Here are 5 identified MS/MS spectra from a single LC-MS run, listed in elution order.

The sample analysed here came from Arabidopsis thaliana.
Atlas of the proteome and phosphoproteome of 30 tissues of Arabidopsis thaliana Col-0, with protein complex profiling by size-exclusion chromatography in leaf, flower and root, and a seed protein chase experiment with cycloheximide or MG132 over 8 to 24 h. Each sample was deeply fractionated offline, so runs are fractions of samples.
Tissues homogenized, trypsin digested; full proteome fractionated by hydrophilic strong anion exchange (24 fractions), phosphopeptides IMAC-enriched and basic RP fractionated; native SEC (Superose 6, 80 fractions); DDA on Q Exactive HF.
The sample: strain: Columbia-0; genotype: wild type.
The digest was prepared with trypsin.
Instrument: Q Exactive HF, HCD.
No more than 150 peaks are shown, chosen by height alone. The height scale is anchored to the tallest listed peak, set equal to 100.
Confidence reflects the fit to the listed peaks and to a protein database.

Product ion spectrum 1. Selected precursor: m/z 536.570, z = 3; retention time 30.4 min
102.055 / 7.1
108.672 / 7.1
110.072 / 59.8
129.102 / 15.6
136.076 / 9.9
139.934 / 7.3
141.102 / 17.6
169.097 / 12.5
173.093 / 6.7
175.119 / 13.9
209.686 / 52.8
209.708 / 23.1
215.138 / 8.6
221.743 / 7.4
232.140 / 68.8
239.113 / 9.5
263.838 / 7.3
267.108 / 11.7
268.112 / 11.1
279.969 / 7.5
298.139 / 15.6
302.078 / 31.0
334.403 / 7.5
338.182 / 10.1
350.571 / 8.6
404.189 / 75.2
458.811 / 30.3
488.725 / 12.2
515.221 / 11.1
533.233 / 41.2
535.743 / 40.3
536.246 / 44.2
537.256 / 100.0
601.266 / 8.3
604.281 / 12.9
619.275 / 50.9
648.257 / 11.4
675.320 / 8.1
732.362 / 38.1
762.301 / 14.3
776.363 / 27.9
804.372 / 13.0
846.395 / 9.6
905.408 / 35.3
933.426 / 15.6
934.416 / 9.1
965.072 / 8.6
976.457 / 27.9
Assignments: imm E = 102.055, y1 = 175.119, y2 = 232.140, y4 = 404.189, y5-H2O = 515.221, y5 = 533.233, b5-H2O = 601.266, b5 = 619.275, y6 = 648.257, b6 = 732.362, y7 = 762.301, b7 = 846.395
Best candidate: KIM[Oxidation]DDLNNDEGDGR
Confidence: 0.99
Runners-up: none close
Mods: oxidation on M3 | Order not fixed by the main ion series: K1-D5, G11-D12

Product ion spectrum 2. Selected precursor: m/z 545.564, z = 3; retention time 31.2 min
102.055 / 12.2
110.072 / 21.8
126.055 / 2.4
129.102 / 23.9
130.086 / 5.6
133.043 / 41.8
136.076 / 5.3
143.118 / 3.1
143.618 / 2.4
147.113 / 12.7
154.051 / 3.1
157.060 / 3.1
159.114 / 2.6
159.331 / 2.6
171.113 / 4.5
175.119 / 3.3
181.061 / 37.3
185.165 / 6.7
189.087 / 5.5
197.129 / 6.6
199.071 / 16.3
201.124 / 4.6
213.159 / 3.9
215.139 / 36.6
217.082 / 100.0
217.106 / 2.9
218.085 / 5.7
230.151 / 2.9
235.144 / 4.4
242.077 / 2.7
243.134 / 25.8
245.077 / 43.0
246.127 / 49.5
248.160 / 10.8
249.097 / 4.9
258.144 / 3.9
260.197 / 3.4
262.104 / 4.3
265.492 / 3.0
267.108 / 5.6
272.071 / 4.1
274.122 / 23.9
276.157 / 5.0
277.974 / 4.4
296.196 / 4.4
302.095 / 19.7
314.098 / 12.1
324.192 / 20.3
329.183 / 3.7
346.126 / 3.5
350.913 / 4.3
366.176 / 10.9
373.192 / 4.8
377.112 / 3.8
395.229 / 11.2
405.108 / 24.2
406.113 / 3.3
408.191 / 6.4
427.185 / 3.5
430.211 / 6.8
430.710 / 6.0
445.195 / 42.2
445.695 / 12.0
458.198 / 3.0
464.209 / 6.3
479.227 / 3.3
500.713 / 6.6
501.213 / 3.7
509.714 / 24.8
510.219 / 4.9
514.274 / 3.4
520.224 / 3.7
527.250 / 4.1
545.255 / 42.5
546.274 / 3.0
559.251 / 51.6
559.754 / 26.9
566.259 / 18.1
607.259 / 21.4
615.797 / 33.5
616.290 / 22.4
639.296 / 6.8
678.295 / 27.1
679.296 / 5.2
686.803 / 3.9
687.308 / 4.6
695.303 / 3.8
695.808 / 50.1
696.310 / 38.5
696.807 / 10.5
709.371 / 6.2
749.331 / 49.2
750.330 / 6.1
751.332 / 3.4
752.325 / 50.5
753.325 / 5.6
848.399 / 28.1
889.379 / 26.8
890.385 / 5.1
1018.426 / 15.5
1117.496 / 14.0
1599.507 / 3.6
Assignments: imm E = 102.055, imm H = 110.072, y1-H2O = 129.102, y1-NH3 = 130.086, imm C(cam) = 133.043, y1 = 147.113, internal-IV-CO = 185.165, internal-IV = 213.159, a2 = 217.082, a2 iso1 = 218.085, y2-H2O = 230.151, b2 = 245.077, internal-C[Carbamidomethyl]I-CO = 246.127, y2 = 248.160, internal-EH-H2O = 249.097, internal-EH = 267.108, internal-C[Carbamidomethyl]I = 274.122, internal-VEH = 366.176, internal-C[Carbamidomethyl]IV = 373.192, a3 = 377.112, b3 = 405.108, b3 iso1 = 406.113, y3 = 408.191, y8++ = 445.195, y8++ iso1 = 445.695, y12+++ = 464.209, y4 = 479.227, y9-H2O++ = 500.713, y9-H2O++ iso1 = 501.213, y9++ = 509.714, y9++ iso1 = 510.219, y10++ = 559.251, y10++ iso1 = 559.754, y5 = 566.259, y11++ = 615.797, y12-H2O++ = 686.803, y12-H2O++ iso1 = 687.308, y6 = 695.303, y12++ = 695.808, y12++ iso1 = 696.310, y12++ iso2 = 696.807, y7 = 752.325, y7 iso1 = 753.325, y8 = 889.379, y8 iso1 = 890.385, y9 = 1018.426, y10 = 1117.496
Best candidate: DEC[Carbamidomethyl]IVEHGESAC[Carbamidomethyl]TK
Confidence: 0.99
Runners-up: none close
Mods: carbamidomethylation on C3 and carbamidomethylation on C12 | Order not fixed by the main ion series: D1-E2
Likely co-fragmented peptide: ELVAASEDEK, 2+, precursor 545.77. Ions: b2 = 243.134, y2 = 276.157, y4 = 520.224, y5 = 607.259, y6 = 678.295, y7 = 749.331, y8 = 848.399

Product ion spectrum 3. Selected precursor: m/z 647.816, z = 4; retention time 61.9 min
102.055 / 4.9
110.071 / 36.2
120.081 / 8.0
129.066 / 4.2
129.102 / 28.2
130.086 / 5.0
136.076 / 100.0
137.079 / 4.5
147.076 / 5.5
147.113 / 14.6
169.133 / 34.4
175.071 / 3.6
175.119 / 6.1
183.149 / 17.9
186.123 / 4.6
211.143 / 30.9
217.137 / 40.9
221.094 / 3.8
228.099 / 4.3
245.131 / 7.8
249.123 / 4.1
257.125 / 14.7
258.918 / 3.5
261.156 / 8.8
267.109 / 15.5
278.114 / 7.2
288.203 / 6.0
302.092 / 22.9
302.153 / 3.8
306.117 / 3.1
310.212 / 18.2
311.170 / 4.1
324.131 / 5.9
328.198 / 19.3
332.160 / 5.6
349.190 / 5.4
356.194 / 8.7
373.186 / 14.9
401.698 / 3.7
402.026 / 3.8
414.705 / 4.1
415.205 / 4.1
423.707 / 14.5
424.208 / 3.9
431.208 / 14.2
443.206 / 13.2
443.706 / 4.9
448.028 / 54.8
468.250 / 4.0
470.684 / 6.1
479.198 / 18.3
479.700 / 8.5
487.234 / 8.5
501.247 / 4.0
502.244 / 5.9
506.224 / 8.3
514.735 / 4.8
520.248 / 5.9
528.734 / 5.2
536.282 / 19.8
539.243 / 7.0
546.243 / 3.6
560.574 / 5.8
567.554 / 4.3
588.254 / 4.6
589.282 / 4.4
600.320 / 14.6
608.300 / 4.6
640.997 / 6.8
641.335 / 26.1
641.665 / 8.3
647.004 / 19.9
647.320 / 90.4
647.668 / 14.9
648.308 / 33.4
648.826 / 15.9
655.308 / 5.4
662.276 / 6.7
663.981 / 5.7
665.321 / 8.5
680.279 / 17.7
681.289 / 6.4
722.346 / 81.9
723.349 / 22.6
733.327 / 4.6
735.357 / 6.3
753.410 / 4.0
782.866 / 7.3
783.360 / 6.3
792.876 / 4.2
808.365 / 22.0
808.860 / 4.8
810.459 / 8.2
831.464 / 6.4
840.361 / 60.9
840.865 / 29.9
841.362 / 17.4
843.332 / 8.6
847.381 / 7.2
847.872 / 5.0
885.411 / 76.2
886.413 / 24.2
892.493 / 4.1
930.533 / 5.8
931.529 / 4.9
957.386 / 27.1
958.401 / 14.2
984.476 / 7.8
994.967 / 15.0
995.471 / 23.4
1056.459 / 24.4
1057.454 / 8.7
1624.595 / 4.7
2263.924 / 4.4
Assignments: imm E = 102.055, imm H = 110.071, y1-H2O = 129.102, y1-NH3 = 130.086, imm Y = 136.076, imm Y iso1 = 137.079, y1 = 147.113, a2 = 217.137, b2 = 245.131, internal-GAAG = 257.125, b3 = 302.153, internal-GHE-H2O = 306.117, internal-VPL = 310.212, internal-GHE = 324.131, b4 = 373.186, y3 = 431.208, b6 = 501.247, y4 = 546.243, y14+++ = 560.574, b7 = 600.320, y14-CH4SO++ = 808.365, y14-CH4SO++ iso1 = 808.860, b9 = 810.459, y14++ = 840.361, y14++ iso1 = 840.865, y14++ iso2 = 841.362, y17++ = 994.967, y17++ iso1 = 995.471
Best candidate: IMGAAGVPLVPGYHGHEQDIDHM[Oxidation]K
Confidence: 0.90
Runners-up: none close
Mods: oxidation on M23 | Order not fixed by the main ion series: I1-M2, A5-G6, P8-L9, P11-I20, H22-M23

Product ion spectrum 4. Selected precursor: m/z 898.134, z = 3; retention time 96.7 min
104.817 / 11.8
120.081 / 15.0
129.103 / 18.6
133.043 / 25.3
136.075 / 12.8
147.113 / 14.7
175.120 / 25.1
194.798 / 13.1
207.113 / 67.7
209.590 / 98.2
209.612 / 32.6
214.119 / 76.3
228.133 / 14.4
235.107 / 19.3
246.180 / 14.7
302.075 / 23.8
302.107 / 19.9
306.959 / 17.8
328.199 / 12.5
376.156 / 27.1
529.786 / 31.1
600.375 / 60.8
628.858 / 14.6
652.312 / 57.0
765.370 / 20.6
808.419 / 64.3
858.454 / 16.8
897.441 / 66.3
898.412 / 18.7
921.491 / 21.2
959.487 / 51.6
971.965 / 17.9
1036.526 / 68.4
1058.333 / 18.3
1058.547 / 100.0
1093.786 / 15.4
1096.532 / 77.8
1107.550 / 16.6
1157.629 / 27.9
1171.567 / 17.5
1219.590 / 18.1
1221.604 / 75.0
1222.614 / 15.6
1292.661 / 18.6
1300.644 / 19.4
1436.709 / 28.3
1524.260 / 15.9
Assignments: imm Y = 136.075, y1 = 175.120, b11++ = 529.786, b13++ = 628.858, b7 = 652.312, y6 = 808.419, y16-H2O++ = 858.454, y7 = 921.491, b10 = 959.487, y8 = 1036.526, b11 = 1058.547, y9 = 1107.550, b12 = 1157.629, y10 = 1221.604, y10 iso1 = 1222.614, y11 = 1292.661, y13 = 1436.709
Best candidate: SAVDAHAPPLVVVGSANADIYVEIER
Confidence: 0.90
Runners-up: none close
Mods: none | Order not fixed by the main ion series: S1-A7, P8-L10, G14-S15, Y21-E25

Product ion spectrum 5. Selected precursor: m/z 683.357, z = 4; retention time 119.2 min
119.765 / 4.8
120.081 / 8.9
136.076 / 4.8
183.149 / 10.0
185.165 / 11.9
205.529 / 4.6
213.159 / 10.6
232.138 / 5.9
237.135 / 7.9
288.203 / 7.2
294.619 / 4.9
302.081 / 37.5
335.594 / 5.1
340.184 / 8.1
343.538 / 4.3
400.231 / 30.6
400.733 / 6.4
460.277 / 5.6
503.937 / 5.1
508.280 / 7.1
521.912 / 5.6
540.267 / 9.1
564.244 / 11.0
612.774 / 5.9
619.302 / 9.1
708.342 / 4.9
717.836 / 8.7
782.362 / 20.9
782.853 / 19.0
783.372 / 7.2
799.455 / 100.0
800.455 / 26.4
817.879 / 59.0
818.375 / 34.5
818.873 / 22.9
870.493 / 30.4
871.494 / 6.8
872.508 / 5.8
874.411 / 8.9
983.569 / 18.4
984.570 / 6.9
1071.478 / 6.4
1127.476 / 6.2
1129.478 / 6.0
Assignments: b2 = 237.135, internal-PIE = 340.184, y7++ = 400.231, y7++ iso1 = 400.733, y4 = 460.277, internal-PPIEA = 508.280, b14+++ = 521.912, internal-PLEAE = 540.267, b10++ = 564.244, b11++ = 612.774, b13++ = 717.836, b14++ = 782.362, y7 = 799.455, y7 iso1 = 800.455, b15++ = 817.879, b15++ iso1 = 818.375, b15++ iso2 = 818.873, y8 = 870.493, y8 iso1 = 871.494, b16++ = 874.411, y9 = 983.569, y9 iso1 = 984.570, b10 = 1127.476
Best candidate: VHAAQKDDDM[Oxidation]PPIEAILAPLEAELK
Confidence: 0.90
Runners-up: none close
Mods: oxidation on M10 | Order not fixed by the main ion series: V1-H2, A3-M10, P12-I13, P19-E21, A22-K25